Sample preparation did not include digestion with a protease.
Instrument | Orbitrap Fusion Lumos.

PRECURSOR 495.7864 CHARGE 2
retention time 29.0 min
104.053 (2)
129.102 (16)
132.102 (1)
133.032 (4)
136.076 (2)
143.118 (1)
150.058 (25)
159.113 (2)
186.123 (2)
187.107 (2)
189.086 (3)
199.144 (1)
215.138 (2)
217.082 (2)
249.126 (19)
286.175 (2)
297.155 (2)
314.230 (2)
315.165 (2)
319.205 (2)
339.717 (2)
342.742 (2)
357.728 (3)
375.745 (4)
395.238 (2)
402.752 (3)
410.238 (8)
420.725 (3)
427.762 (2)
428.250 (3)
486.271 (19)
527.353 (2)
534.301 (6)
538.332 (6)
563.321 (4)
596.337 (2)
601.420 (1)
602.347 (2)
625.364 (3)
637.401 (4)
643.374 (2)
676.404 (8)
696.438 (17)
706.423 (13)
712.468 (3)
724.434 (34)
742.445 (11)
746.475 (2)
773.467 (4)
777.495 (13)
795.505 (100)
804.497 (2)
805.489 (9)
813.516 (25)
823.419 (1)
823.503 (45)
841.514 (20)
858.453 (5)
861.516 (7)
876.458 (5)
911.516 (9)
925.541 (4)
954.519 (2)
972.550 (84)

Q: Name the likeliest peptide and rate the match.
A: EGKIKSVVM [secure]

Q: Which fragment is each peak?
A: imm M 104.053 | y1 150.058 | y2 249.126 | SVV internal 286.175 | b3-H2O 297.155 | b3 315.165 | y7++ 402.752 | b4-H2O 410.238 | b4 428.250 | b5-H2O 538.332 | y5 563.321 | b6-H2O 625.364 | b6 643.374 | y6 676.404 | b7-H2O 724.434 | b7 742.445 | y7 804.497 | a8 813.516 | b8-H2O 823.503 | b8 841.514 | y8 861.516

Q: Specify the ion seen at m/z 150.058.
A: That peak, m/z 150.058, is y1: the last residue (M), charge 1+.

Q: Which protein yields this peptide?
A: Methylcytosine dioxygenase TET3 (TET3, O43151), residues 287 to 295.